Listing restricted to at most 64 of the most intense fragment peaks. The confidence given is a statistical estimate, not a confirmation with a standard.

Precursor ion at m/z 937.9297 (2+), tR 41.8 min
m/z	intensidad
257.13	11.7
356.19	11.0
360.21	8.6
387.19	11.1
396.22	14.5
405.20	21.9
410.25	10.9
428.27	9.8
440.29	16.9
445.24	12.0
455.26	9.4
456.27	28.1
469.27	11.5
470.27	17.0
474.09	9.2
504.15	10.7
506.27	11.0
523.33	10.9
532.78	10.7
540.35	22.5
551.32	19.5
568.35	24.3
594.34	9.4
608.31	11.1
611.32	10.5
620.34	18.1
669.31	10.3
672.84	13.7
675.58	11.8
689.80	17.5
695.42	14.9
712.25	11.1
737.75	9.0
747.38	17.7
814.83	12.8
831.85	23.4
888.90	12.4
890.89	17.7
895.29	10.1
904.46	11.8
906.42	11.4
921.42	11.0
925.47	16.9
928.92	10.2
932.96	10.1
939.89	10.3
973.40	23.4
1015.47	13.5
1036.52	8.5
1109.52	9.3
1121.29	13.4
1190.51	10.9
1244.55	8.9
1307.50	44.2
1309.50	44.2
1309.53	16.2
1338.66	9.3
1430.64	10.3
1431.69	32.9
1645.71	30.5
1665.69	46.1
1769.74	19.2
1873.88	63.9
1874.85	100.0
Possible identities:
  VLQNLSTM(ox)EC(pam)YTEEK (0.90)
Elemental formula: C78H127N19O30S2
Theoretical neutral mass: 1873.8438 Da
Mass error: +0.6 ppm
Share of listed intensity explained: 27%
Cleavages seen: 5 of 14
Protein match: Kinesin-like protein KIF21B (KIF21B, O75037)
Species: Homo sapiens
Neutral mass: 1873.845 Da
Order taken from the database: V1-L2, Q3-N4, S6-C10, Y11-T12, E13-K15
Fragment matches: {"y3-H2O+": 387.19, "y3+": 405.20, "b4+": 455.26, "a5+": 540.35, "b5-NH3+": 551.32, "b5+": 568.35, "y5+": 669.31, "y13++": 831.85, "precursor-H2O++": 928.92, "b9-NH3+": 1015.47, "y10+": 1307.50, "precursor+": 1874.85}

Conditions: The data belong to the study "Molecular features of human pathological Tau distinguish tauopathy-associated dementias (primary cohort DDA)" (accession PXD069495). The sample was prepared from Homo sapiens. Protein digestion was performed with trypsin. The spectra were recorded on timsTOF Pro.